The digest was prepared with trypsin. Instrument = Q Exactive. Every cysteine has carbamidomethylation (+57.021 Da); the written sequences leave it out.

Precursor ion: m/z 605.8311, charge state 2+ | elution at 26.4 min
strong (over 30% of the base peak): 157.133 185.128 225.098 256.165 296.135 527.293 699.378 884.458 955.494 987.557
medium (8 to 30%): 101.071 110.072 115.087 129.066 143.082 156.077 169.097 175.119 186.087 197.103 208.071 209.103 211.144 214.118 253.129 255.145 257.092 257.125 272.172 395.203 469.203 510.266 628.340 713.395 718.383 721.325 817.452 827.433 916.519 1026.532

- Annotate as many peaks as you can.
  Q immonium at 101.07; internal-AA-CO at 115.09; internal-AG at 129.07; internal-AA at 143.08; a2 at 157.13; internal-AP at 169.10; y1 at 175.12; b2 at 185.13; internal-GQ at 186.09; internal-AAA at 214.12; y2-NH3 at 255.15; b3 at 256.17; internal-AGQ at 257.13; y2 at 272.17; y5-NH3 at 510.27; y5 at 527.29; y6 at 628.34; y7 at 699.38; y8 at 827.43; y9 at 884.46; y10 at 955.49; y11 at 1026.53

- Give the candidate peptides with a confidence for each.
  - LAAAGQATPSAPR	confident